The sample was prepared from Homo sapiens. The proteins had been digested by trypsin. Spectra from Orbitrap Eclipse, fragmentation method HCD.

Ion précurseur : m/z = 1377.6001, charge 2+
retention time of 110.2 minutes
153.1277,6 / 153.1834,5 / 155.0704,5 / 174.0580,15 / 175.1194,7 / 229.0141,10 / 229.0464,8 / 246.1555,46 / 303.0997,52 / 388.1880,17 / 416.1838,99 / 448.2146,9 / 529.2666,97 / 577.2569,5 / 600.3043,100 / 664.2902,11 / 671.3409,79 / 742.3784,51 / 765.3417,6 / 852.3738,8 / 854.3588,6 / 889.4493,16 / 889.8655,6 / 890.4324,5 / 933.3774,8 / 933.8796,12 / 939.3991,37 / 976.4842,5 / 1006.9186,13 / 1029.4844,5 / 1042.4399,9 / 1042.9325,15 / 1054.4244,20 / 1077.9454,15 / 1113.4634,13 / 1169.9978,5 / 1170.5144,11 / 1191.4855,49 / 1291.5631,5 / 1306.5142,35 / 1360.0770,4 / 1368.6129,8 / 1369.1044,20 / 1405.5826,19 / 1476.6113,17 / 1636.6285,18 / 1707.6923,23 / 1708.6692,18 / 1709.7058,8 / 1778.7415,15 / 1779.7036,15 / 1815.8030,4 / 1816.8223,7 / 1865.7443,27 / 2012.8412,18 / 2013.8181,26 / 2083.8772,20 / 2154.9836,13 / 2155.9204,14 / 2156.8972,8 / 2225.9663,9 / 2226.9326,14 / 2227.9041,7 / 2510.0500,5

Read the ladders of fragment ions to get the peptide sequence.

Taking the precursor at m/z 1377.6001 with its charge of 2+, we get a neutral mass of 2753.186 Da.

y ions in order from the C-terminus, measured from water plus a proton (19.018):
y1 175.1194: +156.1016 = R
y2 246.1555: +71.0361 = A
y4 448.2146: +202.0591 = a gap that fits A + M, or D + S (order open)
y5 577.2569: +129.0423 = E
y6 664.2902: +87.0333 = S
y7 765.3417: +101.0515 = T
y8 852.3738: +87.0321 = S
y9 939.3991: +87.0253 = S
y10 1054.4244: +115.0253 = D
y11 1191.4855: +137.0611 = H
y12 1306.5142: +115.0287 = D
y13 1405.5826: +99.0684 = V
y14 1476.6113: +71.0287 = A
y15 1636.6285: +160.0172 = C(+57.02)
y? 1865.7443: +229.1158 = a gap that fits Q + T (order open)
Last y ion to whole peptide (MH+): 888.45 = an unread stretch

Starting from a proton (1.007), the b series reads from the N-terminus:
b1 174.0580: +173.0507 = M with the terminal +42.01
b2 303.0997: +129.0417 = E
b3 416.1838: +113.0841 = L/I
b4 529.2666: +113.0828 = L/I
b5 600.3043: +71.0377 = A
b6 671.3409: +71.0366 = A
b7 742.3784: +71.0375 = A
b8 889.4493: +147.0709 = F
b9 976.4842: +87.0349 = S
b? 1815.8030: +839.3188 = an unread stretch

Across the two ladders, b 976.4842 to the complement of y 1636.6285: 142.09 = possibly A + A

The steps fix (ac)-MELLAAAFS(142.09 Da)C(cam)AVDHDSSTSE(202.0591 Da)AR, where a mass stands for residues that they leave open. Read L as L or I.

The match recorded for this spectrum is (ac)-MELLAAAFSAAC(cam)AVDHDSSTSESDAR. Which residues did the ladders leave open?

AA accounts for the 142.09 gap (calc. 142.074).
SD accounts for the 202.0591 gap (calc. 202.059).
The whole peptide comes to 2753.191 Da, against 2753.186 measured.

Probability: 0.99
Matched peaks:
* 174.0580 = b1
* 175.1194 = y1
* 246.1555 = y2
* 303.0997 = b2
* 388.1880 = a3
* 416.1838 = b3
* 448.2146 = y4
* 529.2666 = b4
* 577.2569 = y5
* 600.3043 = b5
* 664.2902 = y6
* 671.3409 = b6
* 742.3784 = b7
* 765.3417 = y7
* 852.3738 = y8
* 854.3588 = y16²⁺
* 889.4493 = b8
* 889.8655 = y17²⁺
* 933.3774 = y18²⁺
* 933.8796 = y18²⁺ M+1
* 939.3991 = y9
* 976.4842 = b9
* 1006.9186 = y19²⁺
* 1042.4399 = y20²⁺
* 1042.9325 = y20²⁺ M+1
* 1054.4244 = y10
* 1077.9454 = y21²⁺
* 1113.4634 = y22²⁺
* 1169.9978 = y23²⁺
* 1191.4855 = y11
* 1306.5142 = y12
* 1368.6129 = precursor-H2O²⁺
* 1369.1044 = precursor-NH3²⁺
* 1405.5826 = y13
* 1476.6113 = y14
* 1636.6285 = y15
* 1707.6923 = y16
* 1778.7415 = y17
* 1815.8030 = b17
* 1865.7443 = y18
* 2012.8412 = y19
* 2083.8772 = y20
* 2225.9663 = y22